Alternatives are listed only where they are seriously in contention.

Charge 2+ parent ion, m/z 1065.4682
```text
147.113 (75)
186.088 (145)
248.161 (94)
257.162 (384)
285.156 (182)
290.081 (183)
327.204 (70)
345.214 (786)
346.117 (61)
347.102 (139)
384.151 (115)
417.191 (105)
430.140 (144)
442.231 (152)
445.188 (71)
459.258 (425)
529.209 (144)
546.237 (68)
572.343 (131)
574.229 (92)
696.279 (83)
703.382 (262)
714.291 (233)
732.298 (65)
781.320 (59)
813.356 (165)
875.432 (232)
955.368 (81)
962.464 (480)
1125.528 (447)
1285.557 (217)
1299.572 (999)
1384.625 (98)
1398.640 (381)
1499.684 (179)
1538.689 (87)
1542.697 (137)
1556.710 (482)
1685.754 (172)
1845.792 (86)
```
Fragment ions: 147.113 y1, 248.161 y2, 345.214 y3, 459.258 y4, 572.343 y5, 703.382 y6, 875.432 y8, 962.464 y9, 1125.528 y10, 1299.572 y11, 1398.640 y12, 1499.684 y13, 1556.710 y14, 1685.754 y15, 1845.792 y16, 186.088 b3, 285.156 b4, 445.188 b5, 574.229 b6, 732.298 b8, 327.204 y3-H2O, 442.231 y4-NH3, 1538.689 y14-H2O, 714.291 b8-H2O, 813.356 b9-H2O, 257.162 a4, 417.191 a5, 546.237 a6, 290.081 int C[Carbamidomethyl]E, 347.102 int C[Carbamidomethyl]EG
Putative peptide: AGGVC[Carbamidomethyl]EGTVC[Propionamide]YSGDMLNPTK
Match confidence: 90%
Molecular formula: C87H140N24O32S3
Theoretical neutral mass: 2128.9228 Da
Precursor error: -0.4 ppm
Matched intensity: 87%
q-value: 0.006
Organism: Sordaria macrospora
Neutral mass: 2128.922 Da
Order not shown by the fragments: A1-G3, G13-D14

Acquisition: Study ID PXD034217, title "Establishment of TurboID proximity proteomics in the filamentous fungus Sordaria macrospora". Derived from Sordaria macrospora. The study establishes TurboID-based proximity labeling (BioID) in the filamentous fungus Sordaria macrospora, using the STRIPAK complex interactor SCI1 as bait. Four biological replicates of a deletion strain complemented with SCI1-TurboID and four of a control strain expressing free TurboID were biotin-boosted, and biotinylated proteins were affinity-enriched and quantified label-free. Recorded for this sample: material: mycelium; medium: Sordaria Westergaard's medium with 50 nM biotin and 40 mg/L arginine; time: 4 days growth; treatment: biotin boost 10 µM, 30 min; extract: biotin affinity purification (Strep-Tactin). The proteins were cleaved with trypsin. MS instrument: Q Exactive HF. Peaks come from MaxQuant's processed lists, in which most multiply charged fragments are given as 1+.